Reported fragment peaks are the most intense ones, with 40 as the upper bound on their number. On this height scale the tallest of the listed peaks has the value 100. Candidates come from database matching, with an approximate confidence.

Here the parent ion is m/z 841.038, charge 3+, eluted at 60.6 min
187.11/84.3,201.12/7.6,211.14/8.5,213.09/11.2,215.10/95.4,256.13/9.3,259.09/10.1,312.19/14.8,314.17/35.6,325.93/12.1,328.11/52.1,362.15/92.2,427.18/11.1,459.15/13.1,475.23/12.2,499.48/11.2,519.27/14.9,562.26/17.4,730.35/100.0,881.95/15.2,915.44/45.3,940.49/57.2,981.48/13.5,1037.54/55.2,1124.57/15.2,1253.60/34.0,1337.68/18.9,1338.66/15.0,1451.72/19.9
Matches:
1. EEMSSMPDDVFESPPLSASYFR - good, 90%
Chemical formula: C110H161N25O39S2; Bond coverage: 6 of 21; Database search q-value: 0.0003; Protein: Inactive rhomboid protein 2 (RHBDF2, Q6PJF5); Organism: Homo sapiens; Neutral mass: 2520.092 Da
Assignments: 730.35 is y6; 940.49 is y8; 1037.54 is y9; 328.11 is internal PDD; 1253.60 is y11; 1124.57 is y10; 519.27 is y9^2; 459.15 is b4-H2O; 259.09 is b2

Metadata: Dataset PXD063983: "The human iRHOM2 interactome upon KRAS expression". organism=Homo sapiens. Conditions of this sample: material: cells (anti-HA immunoprecipitate); genotype: HA-iRhom2 wild type; treatment: KRAS G12V expression; medium: DMEM high glucose with 10% FBS; extract: anti-HA pull-down, on-bead tryptic digest. Proteolysis: trypsin. Spectra were acquired by HCD fragmentation; the instrument was Q Exactive.